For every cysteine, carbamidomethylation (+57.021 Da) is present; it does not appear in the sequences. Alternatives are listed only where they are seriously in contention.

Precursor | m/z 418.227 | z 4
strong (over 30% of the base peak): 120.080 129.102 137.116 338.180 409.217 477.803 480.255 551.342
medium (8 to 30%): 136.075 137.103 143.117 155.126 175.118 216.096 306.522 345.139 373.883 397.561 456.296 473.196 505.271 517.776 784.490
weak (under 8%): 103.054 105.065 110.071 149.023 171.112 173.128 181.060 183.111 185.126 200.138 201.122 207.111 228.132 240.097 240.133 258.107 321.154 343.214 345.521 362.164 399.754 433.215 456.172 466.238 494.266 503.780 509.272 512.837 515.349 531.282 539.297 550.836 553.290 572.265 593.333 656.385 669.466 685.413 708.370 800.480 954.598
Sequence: [Carbamyl]-LKEKYEKDIAAYR [near certain, 99%]
Modified residues: carbamylation on the N-terminus; Theoretical neutral mass: 1668.8835 Da; Bond coverage: 7 of 12; Observed mass: 1668.879 Da; Residues the ladder does not order: K2-K7
Annotation:
y3: 409.217
a1: 129.102
y4: 480.255
y2: 338.180
y1: 175.118
immonium Y: 136.075
y12(3+): 505.271
y2-NH3: 321.154
y6: 708.370
y5: 593.333

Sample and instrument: The sample analysed here came from Homo sapiens. Conditions of this sample: extract: whole proteome; method: triplex SILAC (light/medium/heavy), basic reversed-phase fractionation, Q Exactive; silac mix: light lenalidomide 1 uM, medium lenalidomide 10 uM, heavy DMSO; fraction: 23. Protein cleavage by trypsin. Fragmented using HCD.